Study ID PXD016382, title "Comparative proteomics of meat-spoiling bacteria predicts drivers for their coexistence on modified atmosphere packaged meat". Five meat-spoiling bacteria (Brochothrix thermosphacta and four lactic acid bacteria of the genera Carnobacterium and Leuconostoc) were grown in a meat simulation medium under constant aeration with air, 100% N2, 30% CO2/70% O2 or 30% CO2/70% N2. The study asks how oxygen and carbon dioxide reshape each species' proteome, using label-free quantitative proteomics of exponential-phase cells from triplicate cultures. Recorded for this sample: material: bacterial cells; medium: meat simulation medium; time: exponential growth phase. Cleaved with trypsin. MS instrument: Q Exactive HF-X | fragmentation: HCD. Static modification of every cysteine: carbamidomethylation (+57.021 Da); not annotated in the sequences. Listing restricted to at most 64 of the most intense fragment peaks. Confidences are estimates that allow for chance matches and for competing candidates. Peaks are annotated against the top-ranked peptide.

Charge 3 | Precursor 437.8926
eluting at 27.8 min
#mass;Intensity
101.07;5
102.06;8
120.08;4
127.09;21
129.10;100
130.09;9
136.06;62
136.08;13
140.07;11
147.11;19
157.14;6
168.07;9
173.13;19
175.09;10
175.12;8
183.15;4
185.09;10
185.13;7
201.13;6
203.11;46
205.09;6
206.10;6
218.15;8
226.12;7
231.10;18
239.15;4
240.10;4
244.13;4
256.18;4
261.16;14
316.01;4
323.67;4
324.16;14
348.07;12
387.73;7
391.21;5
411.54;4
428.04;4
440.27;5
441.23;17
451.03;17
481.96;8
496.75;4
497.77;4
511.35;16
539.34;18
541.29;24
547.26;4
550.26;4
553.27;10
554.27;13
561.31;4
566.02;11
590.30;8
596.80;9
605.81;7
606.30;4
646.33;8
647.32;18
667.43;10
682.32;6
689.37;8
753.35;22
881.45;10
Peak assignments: {"147.11": "y1", "261.16": "y2", "553.27": "y4", "682.32": "y5", "753.35": "y6", "881.45": "y7", "441.23": "y7++", "497.77": "y8++", "541.29": "y9++", "605.81": "y10++", "231.10": "b2", "129.10": "y1-H2O", "130.09": "y1-NH3", "244.13": "y2-NH3", "596.80": "y10-H2O++", "203.11": "a2", "102.06": "Imm-E", "136.08": "Imm-Y"}
Assignment: TESLKAEYENK
Match probability: 99%
Monoisotopic mass: 1310.6354 Da; Intensity explained: 44%; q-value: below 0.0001; Residues the ladder does not order: Y8-E9
Further peaks fit a co-eluting peptide: VRPSVKPICEK (3+, m/z 438.26): b2 256.18, b4 440.27, b5 539.34, y5 646.33, b6 667.43